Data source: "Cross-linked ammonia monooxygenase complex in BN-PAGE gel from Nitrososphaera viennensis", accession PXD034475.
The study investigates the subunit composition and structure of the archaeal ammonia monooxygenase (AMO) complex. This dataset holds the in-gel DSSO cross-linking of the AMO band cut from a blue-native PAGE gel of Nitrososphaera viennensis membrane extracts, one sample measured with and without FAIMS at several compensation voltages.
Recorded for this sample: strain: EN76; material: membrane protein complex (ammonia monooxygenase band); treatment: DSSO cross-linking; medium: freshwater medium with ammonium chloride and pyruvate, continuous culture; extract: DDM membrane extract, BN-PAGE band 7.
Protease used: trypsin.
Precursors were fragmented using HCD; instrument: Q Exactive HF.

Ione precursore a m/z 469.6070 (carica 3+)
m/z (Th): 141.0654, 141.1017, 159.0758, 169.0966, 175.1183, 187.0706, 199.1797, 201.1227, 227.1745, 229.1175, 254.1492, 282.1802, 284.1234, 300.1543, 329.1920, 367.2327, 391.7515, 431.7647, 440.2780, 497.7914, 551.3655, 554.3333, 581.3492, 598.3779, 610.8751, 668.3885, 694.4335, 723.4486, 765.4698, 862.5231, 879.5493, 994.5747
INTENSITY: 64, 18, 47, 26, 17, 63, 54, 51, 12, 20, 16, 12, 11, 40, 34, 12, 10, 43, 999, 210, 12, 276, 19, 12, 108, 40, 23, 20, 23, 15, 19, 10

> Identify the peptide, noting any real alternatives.
ADIIDPALLRPGR
How sure: 99%

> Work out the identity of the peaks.
440.2780 -> y8^2, 554.3333 -> y10^2, 497.7914 -> y9^2, 610.8751 -> y11^2, 187.0706 -> b2, 199.1797 -> int. II-CO, 201.1227 -> int. DI-CO, 159.0758 -> a2, 431.7647 -> y8-NH3^2, 300.1543 -> b3, 668.3885 -> y12^2, 329.1920 -> y3, 169.0966 -> int. PA, 765.4698 -> y7-NH3, 694.4335 -> y6-NH3, 229.1175 -> int. DI, 879.5493 -> y8, 581.3492 -> y5-NH3, 141.1017 -> int. PA-CO, 175.1183 -> y1, 862.5231 -> y8-NH3, 282.1802 -> int. PAL, 227.1745 -> int. II, 551.3655 -> int. PALLR, 598.3779 -> y5, 284.1234 -> int. DPA, 391.7515 -> y7^2, 994.5747 -> y9

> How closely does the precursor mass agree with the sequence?
Theoretical m/z = 469.6087, thus error = -3.5 ppm.